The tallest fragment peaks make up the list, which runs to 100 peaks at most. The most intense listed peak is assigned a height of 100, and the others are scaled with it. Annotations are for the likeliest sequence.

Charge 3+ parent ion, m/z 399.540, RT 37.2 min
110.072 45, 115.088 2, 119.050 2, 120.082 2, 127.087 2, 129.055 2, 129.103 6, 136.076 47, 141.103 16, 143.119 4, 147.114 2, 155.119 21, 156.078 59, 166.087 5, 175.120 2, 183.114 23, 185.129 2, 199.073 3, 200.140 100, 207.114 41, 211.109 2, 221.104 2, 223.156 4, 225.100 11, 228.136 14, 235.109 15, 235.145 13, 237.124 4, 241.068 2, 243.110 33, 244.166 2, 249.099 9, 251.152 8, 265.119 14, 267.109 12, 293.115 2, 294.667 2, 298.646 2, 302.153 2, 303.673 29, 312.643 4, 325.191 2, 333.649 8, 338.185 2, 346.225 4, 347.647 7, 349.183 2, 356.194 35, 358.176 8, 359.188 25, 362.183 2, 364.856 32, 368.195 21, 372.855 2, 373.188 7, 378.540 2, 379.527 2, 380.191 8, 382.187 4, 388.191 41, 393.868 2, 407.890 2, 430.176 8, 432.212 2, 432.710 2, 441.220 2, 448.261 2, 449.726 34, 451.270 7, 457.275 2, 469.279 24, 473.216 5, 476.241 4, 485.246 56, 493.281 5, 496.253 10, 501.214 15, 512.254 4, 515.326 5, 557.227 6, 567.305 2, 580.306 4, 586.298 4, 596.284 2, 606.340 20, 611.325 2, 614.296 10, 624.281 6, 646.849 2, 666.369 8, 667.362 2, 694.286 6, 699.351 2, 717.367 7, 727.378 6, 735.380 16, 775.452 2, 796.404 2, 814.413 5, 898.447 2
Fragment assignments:
156.078  y1
243.110  y2
356.194  y3
469.279  y4
235.145  y4^2
606.340  y5
303.673  y5^2
735.380  y6
368.195  y6^2
898.447  y7
449.726  y7^2
485.246  y8^2
228.136  b2
225.100  y2-H2O
338.185  y3-H2O
451.270  y4-H2O
294.667  y5-H2O^2
717.367  y6-H2O
359.188  y6-H2O^2
476.241  y8-H2O^2
211.109  b2-NH3
200.140  a2
393.868  p-NH3^3
185.129  internal IA
207.114  internal AY-CO
223.156  internal HI-CO
235.109  internal AY
249.099  internal EH-H2O
251.152  internal HI
265.119  internal YE-CO
267.109  internal EH
293.115  internal YE
430.176  internal YEH
493.281  internal EHIL
501.214  internal AYEH
110.072  Imm-H
136.076  Imm-Y
Rank 1: NIAYEHILSH
Assignment confidence: 0.99
Calculated mass: 1195.5986 Da
Cleavages seen: 8 of 9
Protein match: Carbonic anhydrase 14 (CA14, Q9ULX7)
Position in protein: 171-180
Precursor neutral mass: 1195.598 Da
Order taken from the database: N1-I2

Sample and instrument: Species of origin: Homo sapiens. The data were collected using HCD fragmentation.